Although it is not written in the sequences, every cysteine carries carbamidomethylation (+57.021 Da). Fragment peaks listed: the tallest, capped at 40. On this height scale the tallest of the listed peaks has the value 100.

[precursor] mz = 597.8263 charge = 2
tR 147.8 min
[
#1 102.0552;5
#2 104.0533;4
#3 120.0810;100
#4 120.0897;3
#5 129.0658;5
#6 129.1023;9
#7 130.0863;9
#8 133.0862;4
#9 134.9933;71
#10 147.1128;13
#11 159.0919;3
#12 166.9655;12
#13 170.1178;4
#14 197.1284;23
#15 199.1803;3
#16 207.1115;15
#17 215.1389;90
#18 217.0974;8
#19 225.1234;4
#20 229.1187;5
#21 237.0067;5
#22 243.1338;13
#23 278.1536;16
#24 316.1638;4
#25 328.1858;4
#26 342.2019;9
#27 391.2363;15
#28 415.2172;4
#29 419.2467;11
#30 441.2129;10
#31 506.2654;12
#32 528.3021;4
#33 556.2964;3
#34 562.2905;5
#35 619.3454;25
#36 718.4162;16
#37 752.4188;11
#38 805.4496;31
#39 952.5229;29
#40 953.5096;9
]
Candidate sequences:
  EIFSVLDLMK	99%
Mods: none | Theoretical neutral mass: 1193.6366 Da | Protein's organism: Homo sapiens
Peak identities:
[
#1 102.0552;5 a_1
#2 104.0533;4 imm(M)
#3 120.0810;100 imm(F)
#4 120.0897;3 ?
#5 129.0658;5 ?
#6 129.1023;9 y_1-H2O
#7 130.0863;9 y_1-NH3
#8 133.0862;4 ?
#9 134.9933;71 ?
#10 147.1128;13 y_1
#11 159.0919;3 ?
#12 166.9655;12 ?
#13 170.1178;4 ?
#14 197.1284;23 ?
#15 199.1803;3 ?
#16 207.1115;15 ?
#17 215.1389;90 a_2
#18 217.0974;8 ?
#19 225.1234;4 b_2-H2O
#20 229.1187;5 internal-LD
#21 237.0067;5 ?
#22 243.1338;13 b_2
#23 278.1536;16 y_2
#24 316.1638;4 ?
#25 328.1858;4 internal-VLD
#26 342.2019;9 internal-LDL
#27 391.2363;15 y_3
#28 415.2172;4 internal-SVLD
#29 419.2467;11 ?
#30 441.2129;10 ?
#31 506.2654;12 y_4
#32 528.3021;4 ?
#33 556.2964;3 ?
#34 562.2905;5 ?
#35 619.3454;25 y_5
#36 718.4162;16 y_6
#37 752.4188;11 ?
#38 805.4496;31 y_7
#39 952.5229;29 y_8
#40 953.5096;9 ?
]

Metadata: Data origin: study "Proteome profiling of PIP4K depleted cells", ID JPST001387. organism=Homo sapiens. The sample: strain: U2OS; material: cells. Protease: trypsin. Mass spectrometer used: Q Exactive.